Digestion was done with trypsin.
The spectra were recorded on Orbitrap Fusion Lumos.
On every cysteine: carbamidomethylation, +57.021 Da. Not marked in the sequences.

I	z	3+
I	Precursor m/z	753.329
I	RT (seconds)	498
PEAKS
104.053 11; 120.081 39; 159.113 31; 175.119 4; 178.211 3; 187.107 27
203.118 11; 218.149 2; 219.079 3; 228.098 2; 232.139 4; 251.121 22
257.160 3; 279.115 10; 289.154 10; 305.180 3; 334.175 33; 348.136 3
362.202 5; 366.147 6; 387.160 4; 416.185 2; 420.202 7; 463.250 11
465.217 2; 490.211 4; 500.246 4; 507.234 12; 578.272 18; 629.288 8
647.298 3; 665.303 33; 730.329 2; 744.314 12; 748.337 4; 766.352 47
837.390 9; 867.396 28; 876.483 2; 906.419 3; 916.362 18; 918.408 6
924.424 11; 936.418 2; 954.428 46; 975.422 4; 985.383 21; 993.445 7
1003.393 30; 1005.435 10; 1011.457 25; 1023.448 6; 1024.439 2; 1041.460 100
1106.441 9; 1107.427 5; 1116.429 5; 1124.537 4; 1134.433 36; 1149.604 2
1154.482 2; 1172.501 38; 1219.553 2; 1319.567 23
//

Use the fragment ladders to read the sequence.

The neutral mass is 2256.965 Da for the 3+ precursor at m/z 753.329.

y series, read from the C-terminus, beginning at water plus a proton (19.018):
y2 218.149: +199.131 = a gap (could be A + K, in either order)
y3 305.180: +87.031 = S
y4 362.202: +57.022 = G
y5 463.250: +101.048 = T
y6 578.272: +115.022 = D
y7 665.303: +87.031 = S
y8 766.352: +101.049 = T
y9 837.390: +71.038 = A
y10 924.424: +87.034 = S
y11 1011.457: +87.033 = S
y12 1124.537: +113.080 = L/I
Step from the last y ion to MH+: 1133.44 = a gap that this step does not resolve

The b series goes from the N-terminus, and its starting value is a proton (1.007):
b? 387.160: +386.153 = a gap that this step does not resolve
b? 500.246: +113.086 = L/I
b? 629.288: +129.042 = E
b? 744.314: +115.026 = D
b? 916.362: +172.048 = a gap (could be D + G, in either order)
b? 1003.393: +87.031 = S
b? 1134.433: +131.040 = M

Sequence with mass gaps: <gap 386.153>LED<gap 172.048>SMLSSATSDTGS<gap 199.131>. L stands for leucine or isoleucine, which have the same mass.

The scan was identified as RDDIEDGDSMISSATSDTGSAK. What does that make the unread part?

The gap of 386.153 is RDD, calculated 386.155.
The gap of 172.048 is GD, calculated 172.048.
The gap of 199.131 is AK, calculated 199.132.
The whole peptide comes to 2256.965 Da, against 2256.965 measured.

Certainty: 0.99
Peaks accounted for:
M immonium	104.05
y2	218.15
y3	305.18
y4	362.20
b3	387.16
y5	463.25
b4	500.25
y6	578.27
b5	629.29
y7-H2O	647.30
y7	665.30
b6	744.31
y8-H2O	748.34
y8	766.35
y9	837.39
y10-H2O	906.42
b8	916.36
y10	924.42
y19^2	936.42
b9-H2O	985.38
y11-H2O	993.45
b9	1003.39
y11	1011.46
a10	1106.44
b10-H2O	1116.43
y12	1124.54
b10	1134.43